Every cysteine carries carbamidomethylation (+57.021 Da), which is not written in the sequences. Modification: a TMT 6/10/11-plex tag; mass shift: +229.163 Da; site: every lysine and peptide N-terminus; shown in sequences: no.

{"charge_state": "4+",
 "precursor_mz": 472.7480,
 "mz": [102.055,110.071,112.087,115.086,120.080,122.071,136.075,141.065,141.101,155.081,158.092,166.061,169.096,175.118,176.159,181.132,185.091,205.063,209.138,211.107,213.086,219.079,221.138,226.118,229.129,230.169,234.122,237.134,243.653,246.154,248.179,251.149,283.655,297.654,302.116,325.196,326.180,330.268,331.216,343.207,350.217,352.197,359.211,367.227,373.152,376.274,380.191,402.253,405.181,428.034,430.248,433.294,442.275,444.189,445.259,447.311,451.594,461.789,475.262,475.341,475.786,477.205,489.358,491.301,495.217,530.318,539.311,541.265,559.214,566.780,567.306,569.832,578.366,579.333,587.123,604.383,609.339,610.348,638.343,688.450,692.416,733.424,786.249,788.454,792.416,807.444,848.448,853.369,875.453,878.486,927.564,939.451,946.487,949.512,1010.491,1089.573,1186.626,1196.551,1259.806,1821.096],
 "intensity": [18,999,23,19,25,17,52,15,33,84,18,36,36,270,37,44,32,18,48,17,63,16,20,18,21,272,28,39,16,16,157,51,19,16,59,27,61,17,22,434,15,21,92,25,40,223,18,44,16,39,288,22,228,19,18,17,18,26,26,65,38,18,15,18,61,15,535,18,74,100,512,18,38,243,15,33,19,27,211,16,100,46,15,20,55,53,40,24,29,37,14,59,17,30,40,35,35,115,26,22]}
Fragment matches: y1 at 175.118 | y2 at 246.154 | y3 at 343.207 | y4 at 442.275 | y5 at 579.333 | y6 at 692.416 | y7 at 807.444 | y8 at 878.486 | y9 at 949.512 | y9++ at 475.262 | b1 at 359.211 | b2 at 430.248 | b3 at 567.306 | b4 at 638.343 | b6 at 792.416 | b7 at 939.451 | b8 at 1010.491 | b9++ at 541.265 | b10 at 1196.551 | y1-NH3 at 158.092 | y2-NH3 at 229.129 | y3-H2O at 325.196 | y3-NH3 at 326.180 | y11-CH4SO at 1089.573 | y12-CH4SO at 1186.626 | b7-CH4SO at 875.453 | b8-CH4SO at 946.487 | a1 at 331.216 | a2 at 402.253 | a3 at 539.311 | a4 at 610.348 | internal-AP-CO at 141.101 | internal-PG at 155.081 | internal-AP at 169.096 | internal-GM(ox) at 205.063 | internal-HV-CO at 209.138 | internal-M(ox)A at 219.079 | internal-APG at 226.118 | internal-HV at 237.134 | internal-IH at 251.149 | internal-PGM(ox) at 302.116 | internal-IHV at 350.217 | internal-APGM(ox) at 373.152 | internal-PGM(ox)AA at 444.189 | internal-PGM(ox)AAD at 559.214 | immonium E at 102.055 | immonium H at 110.071 | immonium R-NH3 at 112.087 | cleaved tag at 230.169
Peptide: EAHAPGM(ox)AADIHVPAR
P(correct): 99%
Elemental formula: C78[13C]4H131N24[15N]O24S
Theoretical neutral mass: 1886.9624 Da
Mass error: +0.3 ppm
Matched intensity: 76%
Backbone bonds with an ion: 14 of 15
Protein's organism: Nematostella vectensis
Precursor neutral mass: 1886.963 Da
Order not shown by the fragments: P5-G6

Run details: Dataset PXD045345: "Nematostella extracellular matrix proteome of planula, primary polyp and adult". This sample is of Nematostella vectensis origin. The sample: material: decellularized mesoglea (extracellular matrix). The proteins underwent trypsin digestion. The experiment used Q Exactive as its mass spectrometer.